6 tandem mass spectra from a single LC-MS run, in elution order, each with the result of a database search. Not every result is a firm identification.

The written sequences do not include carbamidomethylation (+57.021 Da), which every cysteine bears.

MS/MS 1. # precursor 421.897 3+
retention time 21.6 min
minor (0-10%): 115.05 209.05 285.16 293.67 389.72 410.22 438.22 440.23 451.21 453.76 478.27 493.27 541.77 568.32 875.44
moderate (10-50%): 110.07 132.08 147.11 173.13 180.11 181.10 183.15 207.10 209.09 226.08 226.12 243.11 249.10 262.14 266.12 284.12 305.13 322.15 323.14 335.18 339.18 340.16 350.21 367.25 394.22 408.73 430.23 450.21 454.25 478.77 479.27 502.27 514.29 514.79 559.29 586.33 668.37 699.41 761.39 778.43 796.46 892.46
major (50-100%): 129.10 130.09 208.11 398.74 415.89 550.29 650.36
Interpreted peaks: y1 +K (147.11), y2 +D (262.14), y4 +PA (430.23), y5 +R (586.33), y5(2+) (293.67), y6 +L (699.41), y6(2+) (350.21), y7 +P (796.46), y7(2+) (398.74), y10(2+) +PNQ (568.32), b2 +QP (226.12), b3 +N (340.16), b10(2+) (559.29), y1-18 (129.10), y1-17 (130.09), y5-17(2+) (285.16), y8-18(2+) (453.76), y8-17(2+) (454.25), b2-18 (208.11), b2-17 (209.09), b3-18 (322.15), b3-17 (323.14), b4-18 (450.21), b7-18(2+) (408.73), b10-18(2+) (550.29), p-18(3+) (415.89), int. NQ (243.11), int. PAD (284.12), int. PLR (367.25), int. RPAD (440.23), int. PLRPAD (650.36)
Peptide call: QPNQPLRPADK
Probability: 99%
Elemental formula: C54H90N18O17 | Protein: RNA-binding protein 6 (RBM6, P78332) | Stretches of unproven order: P8-A9

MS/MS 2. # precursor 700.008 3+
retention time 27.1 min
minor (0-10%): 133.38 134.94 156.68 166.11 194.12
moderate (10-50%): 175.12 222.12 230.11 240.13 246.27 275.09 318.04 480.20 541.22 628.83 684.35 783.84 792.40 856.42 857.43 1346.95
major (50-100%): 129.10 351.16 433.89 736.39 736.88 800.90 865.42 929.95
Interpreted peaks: y1 +R (175.12)
Peptide call: [Gln->pyro-Glu]-QQEEERKRREEEELAR
Probability: 60%
Alternatives: none of these [40%]

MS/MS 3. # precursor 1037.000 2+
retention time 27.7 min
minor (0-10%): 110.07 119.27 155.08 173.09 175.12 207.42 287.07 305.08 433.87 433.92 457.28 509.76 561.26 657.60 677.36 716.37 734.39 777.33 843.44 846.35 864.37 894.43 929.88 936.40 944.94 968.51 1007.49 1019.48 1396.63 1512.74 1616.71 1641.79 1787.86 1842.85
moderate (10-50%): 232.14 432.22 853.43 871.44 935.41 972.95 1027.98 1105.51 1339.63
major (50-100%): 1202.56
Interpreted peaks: y1 +R (175.12), y2 +G (232.14), y4 +AE (432.22), y5 +E (561.26), y7 +SE (777.33), y8 +S (864.37), y9 +A (935.41), y11 +GL (1105.51), y12 +P (1202.56), y13 +H (1339.63), y14 +G (1396.63), y16 +GY (1616.71), y20(2+) (972.95), b5 (457.28), b7 +GY (677.36), b8 +G (734.39), b9 +H (871.44), b10 +P (968.51), b16 (1512.74), b17 +E (1641.79), y8-18 (846.35), b8-18 (716.37), b9-18 (853.43), b11-18 (1007.49), p-18(2+) (1027.98), int. PG (155.08), imm. H (110.07)
Peptide call: KGTGLGYGHPGLASSEEAEGR
Probability: 99%
Elemental formula: C87H137N27O32 | Protein: RNA-binding protein 6 (RBM6, P78332) | Stretches of unproven order: G2-L5, G6-Y7, G11-L12, S15-E16, A18-E19

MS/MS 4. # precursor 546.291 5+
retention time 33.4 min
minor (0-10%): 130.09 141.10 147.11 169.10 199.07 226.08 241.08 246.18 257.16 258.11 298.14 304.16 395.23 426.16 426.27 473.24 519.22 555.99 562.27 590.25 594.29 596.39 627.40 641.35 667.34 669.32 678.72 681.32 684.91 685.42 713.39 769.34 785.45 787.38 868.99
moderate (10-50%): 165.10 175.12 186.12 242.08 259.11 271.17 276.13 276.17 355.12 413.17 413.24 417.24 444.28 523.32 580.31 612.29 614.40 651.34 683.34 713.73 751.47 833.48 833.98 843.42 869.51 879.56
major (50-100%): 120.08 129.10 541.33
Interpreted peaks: y1 +K (147.11), y2 +V (246.18), y4 +PT (444.28), y5 +P (541.33), y5(2+) (271.17), y7 +PL (751.47), y8 +K (879.56), y11(2+) +VFK (627.40), y12(2+) +D (684.91), y15(2+) +PAE (833.48), y15(3+) (555.99), y16(2+) +A (868.99), y20(3+) (713.39), b2 +FQ (276.13), b4 +EN (519.22), b5 +A (590.25), y1-18 (129.10), y1-17 (130.09), y4-18 (426.27), y5-18 (523.32), b2-17 (259.11), int. AP-28 (141.10), int. AP (169.10), int. GK (186.12), int. GKA (257.16), int. QE (258.11), int. FK (276.17), int. PAE (298.14), int. PPTV (395.23), int. PAED (413.17), imm. F (120.08), y12(2+) iso1 (685.42), y20(3+) iso1 (713.73), y15(2+) iso1 (833.98)
Peptide call: FQENASEGKAPAEDVFKKPLPPTVK
Probability: 99%
Elemental formula: C124H195N31O38 | Protein: RNA-binding protein 6 (RBM6, P78332) | Stretches of unproven order: F1-Q2, E3-N4, S6-K9, P11-E13, V15-K17, P19-L20, P22-T23

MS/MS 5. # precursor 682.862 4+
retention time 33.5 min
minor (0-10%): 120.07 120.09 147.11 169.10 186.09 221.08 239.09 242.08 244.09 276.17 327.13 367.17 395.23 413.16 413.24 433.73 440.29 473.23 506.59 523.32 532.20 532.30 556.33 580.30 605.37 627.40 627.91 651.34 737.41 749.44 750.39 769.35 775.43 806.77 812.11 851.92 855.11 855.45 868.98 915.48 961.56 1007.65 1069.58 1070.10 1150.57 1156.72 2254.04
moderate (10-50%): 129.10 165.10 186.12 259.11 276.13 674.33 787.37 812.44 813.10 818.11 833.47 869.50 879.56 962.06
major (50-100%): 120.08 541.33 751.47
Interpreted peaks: y1 +K (147.11), y5 (541.33), y7 +PL (751.47), y8 +K (879.56), y8(2+) (440.29), y9 +K (1007.65), y11(2+) +VF (627.40), y13(2+) +ED (749.44), y15(2+) +PA (833.47), y18(2+) +GKA (961.56), y20(2+) +SE (1069.58), y23(3+) +ENA (818.11), b2 +FQ (276.13), b15(2+) (787.37), y1-18 (129.10), y5-18 (523.32), b2-17 (259.11), int. AP (169.10), int. NA (186.09), int. GK (186.12), int. EN (244.09), int. PPTV (395.23), int. PAED (413.16), int. PLPPTV (605.37), imm. F (120.08), y18(2+) iso1 (962.06)
Peptide call: FQENASEGKAPAEDVFKKPLPPTVK selected as M+1
Probability: 90%
Elemental formula: C124H195N31O38 | Protein: RNA-binding protein 6 (RBM6, P78332) | Stretches of unproven order: F1-Q2, E3-A5, S6-E7, G8-A10, P11-A12, E13-D14, P19-L20, P21-V24

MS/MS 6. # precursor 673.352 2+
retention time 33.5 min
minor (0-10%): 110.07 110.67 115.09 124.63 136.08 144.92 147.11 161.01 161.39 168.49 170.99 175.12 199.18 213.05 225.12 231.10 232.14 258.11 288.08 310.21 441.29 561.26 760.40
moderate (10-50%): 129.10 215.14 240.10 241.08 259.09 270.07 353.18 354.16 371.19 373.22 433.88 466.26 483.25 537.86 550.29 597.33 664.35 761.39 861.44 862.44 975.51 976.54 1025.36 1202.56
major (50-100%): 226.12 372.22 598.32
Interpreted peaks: y1 +K (147.11), y3 +PQ (372.22), y5 +PQ[Deamidated] (598.32), y6 +Y (761.39), y7 +T (862.44), y8 +I (975.51), b2 +QE (258.11), b3 +L (371.19), y1-18 (129.10), y4-18 (483.25), b2-18 (240.10), b2-17 (241.08), b3-18 (353.18), b3-17 (354.16), b4-18 (466.26), p-18(2+) (664.35), int. IT (215.14), int. PQ (226.12), imm. Y (136.08)
Peptide call: QELITYPQ[Deamidated]PQK
Probability: 99%
Elemental formula: C61H96N14O20 | Protein: RNA-binding protein 6 (RBM6, P78332) | Stretches of unproven order: Q1-E2, P7-Q8, P9-Q10

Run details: Organism(s): Homo sapiens. The digest was prepared with trypsin. Dissociation method: HCD.